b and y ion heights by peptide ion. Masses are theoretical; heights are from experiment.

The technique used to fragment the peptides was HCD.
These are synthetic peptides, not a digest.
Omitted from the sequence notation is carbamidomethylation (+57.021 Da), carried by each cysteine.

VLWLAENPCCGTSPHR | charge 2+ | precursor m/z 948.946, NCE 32
175.119 130 y1
213.160 140 b2
312.178 20 y2
399.239 390 b3
409.231 190 y3
496.263 100 y4
512.323 90 b4
536.227 120 y9^2+
583.360 70 b5
593.248 20 y10^2+
597.310 20 y5
654.332 80 y6
693.288 30 y12^2+
712.403 40 b6
749.830 30 y13^2+
814.362 100 y7
826.446 20 b7
842.870 50 y14^2+
974.393 80 y8
1071.446 999 y9
1185.489 430 y10
1314.531 340 y11
1385.568 480 y12
1498.653 150 y13
1684.732 40 y14

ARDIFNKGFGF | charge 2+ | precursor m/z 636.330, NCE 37
166.086 380 y1
223.108 529 y2
228.146 130 b2
343.172 519 b3
359.188 20 b6^2+
370.176 80 y3
423.235 90 b7^2+
427.198 10 y4
451.746 789 b8^2+
456.257 450 b4
525.280 180 b9^2+
553.791 50 b10^2+
555.293 160 y5
603.325 719 b5
669.336 50 y6
717.368 999 b6
816.404 40 y7
845.463 559 b7
902.484 330 b8
1049.553 30 b9
1106.574 20 b10

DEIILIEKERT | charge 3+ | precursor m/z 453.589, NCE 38
120.066 50 y1
245.077 490 b2
267.156 20 y4^2+
276.167 130 y2
331.677 50 y5^2+
358.161 60 b3
388.219 320 y6^2+
405.209 180 y3
444.761 440 y7^2+
471.245 20 b4
501.303 150 y8^2+
533.304 509 y4
557.845 30 y9^2+
662.347 999 y5
775.431 899 y6
888.515 689 y7
1001.599 80 y8

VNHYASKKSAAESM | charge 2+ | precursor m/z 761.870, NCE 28
237.090 180 y2
351.178 559 b3
514.241 250 b4
579.307 270 b11^2+
585.278 150 b5
643.828 929 b12^2+
655.314 999 y12^2+
687.344 709 b13^2+
712.335 350 y13^2+
723.334 110 y7
851.429 90 y8
928.500 100 b8
938.461 270 y9
1009.498 410 y10
1086.569 70 b10
1172.562 400 y11

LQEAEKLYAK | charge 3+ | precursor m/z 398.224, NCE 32
147.113 999 y1
218.150 913 y2
242.150 290 b2
311.700 86 y5^2+
371.193 54 b3
376.221 43 y6^2+
381.213 881 y3
411.740 322 y7^2+
494.297 655 y4
540.290 32 y9^2+
622.392 483 y5
699.367 32 b6
751.435 236 y6
822.472 344 y7
951.515 75 y8